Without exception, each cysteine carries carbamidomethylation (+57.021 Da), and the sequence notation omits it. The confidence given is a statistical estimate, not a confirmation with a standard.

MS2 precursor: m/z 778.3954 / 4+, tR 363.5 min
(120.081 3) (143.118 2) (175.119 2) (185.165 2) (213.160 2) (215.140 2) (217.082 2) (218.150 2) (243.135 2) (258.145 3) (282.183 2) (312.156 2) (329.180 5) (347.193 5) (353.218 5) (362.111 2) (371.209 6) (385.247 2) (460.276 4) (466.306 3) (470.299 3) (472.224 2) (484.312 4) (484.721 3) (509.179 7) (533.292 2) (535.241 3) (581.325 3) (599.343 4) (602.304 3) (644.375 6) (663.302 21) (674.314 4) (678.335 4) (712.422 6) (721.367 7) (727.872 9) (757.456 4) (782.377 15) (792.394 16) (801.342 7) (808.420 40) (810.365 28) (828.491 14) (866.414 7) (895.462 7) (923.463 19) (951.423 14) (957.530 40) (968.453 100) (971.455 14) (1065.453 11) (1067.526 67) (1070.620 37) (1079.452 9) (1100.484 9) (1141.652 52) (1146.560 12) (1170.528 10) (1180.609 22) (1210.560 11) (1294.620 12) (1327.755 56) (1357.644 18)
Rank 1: VASLLDITKDEAESEISELVCSNFIEAK
Estimated probability: 90%
Mods: only the fixed ones; Monoisotopic mass: 3109.5377 Da; Precursor mass error: +4.8 ppm; Intensity explained: 41%; Bonds covered: 11 of 27; Order not fixed by the main ion series: V1-S3, T8-E18, S22-F24, A27-K28
Peak annotations:
(120.081 3)(F immonium) (143.118 2)(a2) (175.119 2)(?) (185.165 2)(?) (213.160 2)(?) (215.140 2)(?) (217.082 2)(?) (218.150 2)(y2) (243.135 2)(?) (258.145 3)(b3) (282.183 2)(?) (312.156 2)(?) (329.180 5)(y3-H2O) (347.193 5)(y3) (353.218 5)(b4-H2O) (362.111 2)(int. CSN) (371.209 6)(?) (385.247 2)(int. ASLL) (460.276 4)(y4) (466.306 3)(b5-H2O) (470.299 3)(?) (472.224 2)(?) (484.312 4)(b5) (484.721 3)(?) (509.179 7)(int. CSNF) (533.292 2)(?) (535.241 3)(?) (581.325 3)(b6-H2O) (599.343 4)(b6) (602.304 3)(?) (644.375 6)(?) (663.302 21)(?) (674.314 4)(?) (678.335 4)(?) (712.422 6)(b7) (721.367 7)(?) (727.872 9)(b14-H2O++) (757.456 4)(?) (782.377 15)(?) (792.394 16)(b15-H2O++) (801.342 7)(?) (808.420 40)(y7) (810.365 28)(?) (828.491 14)(?) (866.414 7)(?) (895.462 7)(?) (923.463 19)(?) (951.423 14)(y8-NH3) (957.530 40)(?) (968.453 100)(y8) (971.455 14)(?) (1065.453 11)(?) (1067.526 67)(y9) (1070.620 37)(?) (1079.452 9)(?) (1100.484 9)(?) (1141.652 52)(?) (1146.560 12)(?) (1170.528 10)(?) (1180.609 22)(y10) (1210.560 11)(?) (1294.620 12)(?) (1327.755 56)(?) (1357.644 18)(?)
Looks chimeric with: RAFCQFIMDPICTLFTSIM(ox)NDEKEK [z=4] - y4 533.292, b4 535.241, b5 663.302, y10 1210.560

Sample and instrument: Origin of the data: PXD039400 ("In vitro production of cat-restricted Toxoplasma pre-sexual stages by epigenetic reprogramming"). Species in the dataset: Homo sapiens and Toxoplasma gondii RH. The protein sample was treated with trypsin for digestion. MS used: Q Exactive HF.